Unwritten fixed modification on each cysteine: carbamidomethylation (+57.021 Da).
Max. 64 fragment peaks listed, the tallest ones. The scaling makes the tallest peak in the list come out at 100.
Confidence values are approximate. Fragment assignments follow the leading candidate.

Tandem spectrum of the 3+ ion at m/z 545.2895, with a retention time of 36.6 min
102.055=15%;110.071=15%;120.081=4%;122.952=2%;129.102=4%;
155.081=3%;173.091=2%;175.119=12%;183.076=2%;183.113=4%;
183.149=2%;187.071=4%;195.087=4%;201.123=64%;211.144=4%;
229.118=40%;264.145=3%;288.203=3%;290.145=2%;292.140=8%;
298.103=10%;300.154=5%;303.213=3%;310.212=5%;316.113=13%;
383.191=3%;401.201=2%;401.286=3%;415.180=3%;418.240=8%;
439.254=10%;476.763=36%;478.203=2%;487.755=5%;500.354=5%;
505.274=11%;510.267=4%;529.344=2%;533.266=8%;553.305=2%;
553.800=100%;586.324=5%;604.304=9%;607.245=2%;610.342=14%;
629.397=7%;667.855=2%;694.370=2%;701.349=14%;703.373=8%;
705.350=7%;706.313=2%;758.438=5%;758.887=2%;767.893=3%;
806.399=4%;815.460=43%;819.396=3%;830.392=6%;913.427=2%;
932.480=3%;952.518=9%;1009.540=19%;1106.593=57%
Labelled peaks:
- 175.12: y1
- 288.20: y2
- 401.29: y3
- 500.35: y4
- 629.40: y5
- 758.44: y6
- 815.46: y7
- 952.52: y8
- 476.76: y8^2
- 1009.54: y9
- 505.27: y9^2
- 1106.59: y10
- 553.80: y10^2
- 610.34: y11^2
- 667.86: y12^2
- 703.37: y13^2
- 767.89: y14^2
- 229.12: b2
- 300.15: b3
- 415.18: b4
- 819.40: b8
- 694.37: y13-H2O^2
- 758.89: y14-H2O^2
- 401.20: b8-H2O^2
- 201.12: a2
- 155.08: int PG
- 183.15: int IP-CO
- 187.07: int AD
- 195.09: int GH
- 211.14: int IP
- 292.14: int PGH
- 298.10: int EAD-H2O
- 316.11: int EAD
- 383.19: int DIPG
- 478.20: int PGHGQ[+0.9840]
- 607.25: int PGHGQ[+0.9840]E
- 102.06: imm(E)
- 110.07: imm(H)
Interpretation: VEADIPGHGQ[+0.9840]EVLIR, probability 99%
Modifications: deamidation on Q10; Formula: C71H116N20O24; Error: -0.3 ppm; Intensity explained: 81%; Bond coverage: 14 of 14; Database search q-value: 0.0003; From protein: Myoglobin (MB, P02144); Position in protein: 18-32; Protein's organism: Homo sapiens; Precursor neutral mass: 1632.847 Da; Stretches of unproven order: none

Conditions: The sample analysed here came from Homo sapiens. The proteins were cleaved with trypsin. Note that the data were acquired on Q Exactive with HCD fragmentation.